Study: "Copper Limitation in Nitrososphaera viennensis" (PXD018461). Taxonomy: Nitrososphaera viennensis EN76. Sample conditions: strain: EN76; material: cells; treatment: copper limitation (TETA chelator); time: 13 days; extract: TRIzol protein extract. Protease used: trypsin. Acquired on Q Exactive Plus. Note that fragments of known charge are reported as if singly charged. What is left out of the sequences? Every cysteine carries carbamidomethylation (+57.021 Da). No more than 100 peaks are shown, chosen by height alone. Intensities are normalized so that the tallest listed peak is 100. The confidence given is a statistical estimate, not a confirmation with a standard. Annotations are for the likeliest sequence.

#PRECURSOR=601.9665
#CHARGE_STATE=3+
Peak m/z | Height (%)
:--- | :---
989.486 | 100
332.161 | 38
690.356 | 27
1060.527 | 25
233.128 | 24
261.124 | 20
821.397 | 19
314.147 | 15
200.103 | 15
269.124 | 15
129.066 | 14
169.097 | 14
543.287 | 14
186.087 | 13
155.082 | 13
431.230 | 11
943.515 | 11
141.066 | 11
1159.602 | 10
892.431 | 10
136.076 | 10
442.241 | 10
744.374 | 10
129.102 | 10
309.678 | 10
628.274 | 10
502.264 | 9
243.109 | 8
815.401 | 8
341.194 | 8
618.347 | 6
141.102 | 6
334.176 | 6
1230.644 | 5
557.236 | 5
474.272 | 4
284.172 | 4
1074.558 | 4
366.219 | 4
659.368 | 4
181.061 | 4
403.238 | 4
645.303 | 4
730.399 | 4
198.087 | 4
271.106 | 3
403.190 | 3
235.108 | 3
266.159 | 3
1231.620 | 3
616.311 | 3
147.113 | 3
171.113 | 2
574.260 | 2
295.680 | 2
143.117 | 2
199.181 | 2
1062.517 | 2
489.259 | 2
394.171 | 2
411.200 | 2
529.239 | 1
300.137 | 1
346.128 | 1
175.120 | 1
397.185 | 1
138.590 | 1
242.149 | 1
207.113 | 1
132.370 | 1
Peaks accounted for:
b2	129.066
y1-H2O	129.102
imm. Y	136.076
int AP-CO	141.102
int AV-CO	143.117
y1	147.113
int AP	169.097
int AV	171.113
int AN	186.087
b3	200.103
int YA-CO	207.113
int PY-CO	233.128
int YA	235.108
int AVA	242.149
int GAN	243.109
int PY	261.124
y2	284.172
int PAM	300.137
b4	314.147
int PYA	332.161
int YAV	334.176
y3	341.194
b5-NH3	394.171
int TTGH	397.185
b5	411.200
int PYAV	431.230
y4	442.241
int PYAVA	502.264
y5	543.287
b6-NH3	557.236
b6	574.260
b7-NH3	628.274
b7	645.303
y6	690.356
b8	744.374
b9	815.401
y7	821.397
y8	892.431
y9	989.486
y10	1060.527
y11	1159.602
y12	1230.644
Rank 1: AGANPYAVAPAMFTTGHK
Match confidence: high
Modified residues: none | Monoisotopic mass: 1802.8774 Da | Precursor error: +0.2 ppm | Matched intensity: 80% | Backbone bonds with an ion: 16 of 17 | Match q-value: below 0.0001 | Protein: Isopentenyl phosphate kinase (NVIE_008070, A0A060HED0) | Protein positions: 94-111 | Species: Nitrososphaera viennensis | Neutral mass: 1802.878 Da | Residues the ladder does not order: A1-G2